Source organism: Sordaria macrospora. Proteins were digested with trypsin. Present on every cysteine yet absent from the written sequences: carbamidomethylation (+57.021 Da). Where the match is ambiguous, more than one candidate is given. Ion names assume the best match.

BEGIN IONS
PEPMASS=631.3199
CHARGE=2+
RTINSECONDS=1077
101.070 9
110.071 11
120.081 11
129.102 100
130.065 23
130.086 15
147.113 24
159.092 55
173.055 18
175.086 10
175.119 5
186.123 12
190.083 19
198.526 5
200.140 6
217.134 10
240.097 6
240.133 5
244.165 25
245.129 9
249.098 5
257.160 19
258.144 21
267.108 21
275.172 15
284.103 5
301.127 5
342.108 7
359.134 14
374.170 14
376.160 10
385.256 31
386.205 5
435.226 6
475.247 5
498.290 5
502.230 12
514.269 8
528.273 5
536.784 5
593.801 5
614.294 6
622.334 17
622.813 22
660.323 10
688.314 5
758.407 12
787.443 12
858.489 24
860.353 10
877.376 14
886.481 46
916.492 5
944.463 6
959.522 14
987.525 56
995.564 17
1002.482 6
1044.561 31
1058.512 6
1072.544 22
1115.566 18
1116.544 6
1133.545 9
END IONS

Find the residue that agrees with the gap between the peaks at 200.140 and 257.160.
The gap amounts to 57.020; the matching residue is glycine (G) at residue mass 57.021.

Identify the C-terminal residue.
G, glycine.

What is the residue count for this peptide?
The peptide has 11 residues.

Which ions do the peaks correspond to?
190.083 is y(2) +NG | 376.160 is y(3) +W | 877.376 is y(7) | 1133.545 is y(10) +AGK | 200.140 is b(2) +KA | 257.160 is b(3) +G | 385.256 is b(4) +K | 758.407 is b(7) +PFE | 886.481 is b(8) +Q | 1072.544 is b(9) +W | 536.784 is b(9)^2+ | 593.801 is b(10)^2+ +N | 173.055 is y(2)-NH3 | 359.134 is y(3)-NH3 | 860.353 is y(7)-NH3 | 240.133 is b(3)-NH3 | 435.226 is b(8)-NH3^2+ | 528.273 is b(9)-NH3^2+ | 1044.561 is a(9) | 622.813 is parent-NH3^2+ | 374.170 is int(PFE) | 502.230 is int(PFEQ) | 101.070 is imm. Q | 120.081 is imm. F | 159.092 is imm. W

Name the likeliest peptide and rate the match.
KAGKPFEQWNG
Conf.: 0.99

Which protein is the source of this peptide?
UDP-glucose 4-epimerase (SMACR_01166, A0A8S8ZHJ5), residues 180 to 190.

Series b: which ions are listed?
b2, b3, b4, b7, b8, b9 and b10.